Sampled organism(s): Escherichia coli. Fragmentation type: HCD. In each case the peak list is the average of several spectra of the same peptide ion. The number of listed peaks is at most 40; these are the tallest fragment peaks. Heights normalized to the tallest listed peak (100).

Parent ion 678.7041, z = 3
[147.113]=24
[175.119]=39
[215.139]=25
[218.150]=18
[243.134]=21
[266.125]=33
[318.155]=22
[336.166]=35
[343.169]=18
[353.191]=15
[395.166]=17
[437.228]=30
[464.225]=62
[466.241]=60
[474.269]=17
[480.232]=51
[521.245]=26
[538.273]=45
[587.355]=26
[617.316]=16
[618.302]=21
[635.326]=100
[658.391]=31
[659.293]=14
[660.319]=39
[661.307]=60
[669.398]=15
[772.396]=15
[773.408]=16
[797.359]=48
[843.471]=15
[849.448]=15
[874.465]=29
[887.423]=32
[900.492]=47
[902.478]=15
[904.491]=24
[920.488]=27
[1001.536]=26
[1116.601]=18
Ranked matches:
  KGYI[Oxidation]NSLGALTGGQALQQAK (confidence 99%)
Molecular formula: C88H148N26O29; Calculated mass: 2033.0906 Da; Protein match: Isocitrate lyase (aceA, P0A9G6); Residues: 63-82; Taxon: Escherichia coli; Stretches of unproven order: K1-G8, G13-Q14
Peak identities:
  147.113 y1
  218.150 y2
  474.269 y4
  587.355 y5
  658.391 y6
  843.471 y8
  849.448 b8
  900.492 y9
  902.478 b9-H2O
  920.488 b9
  1001.536 y10
  1116.601 b11-H2O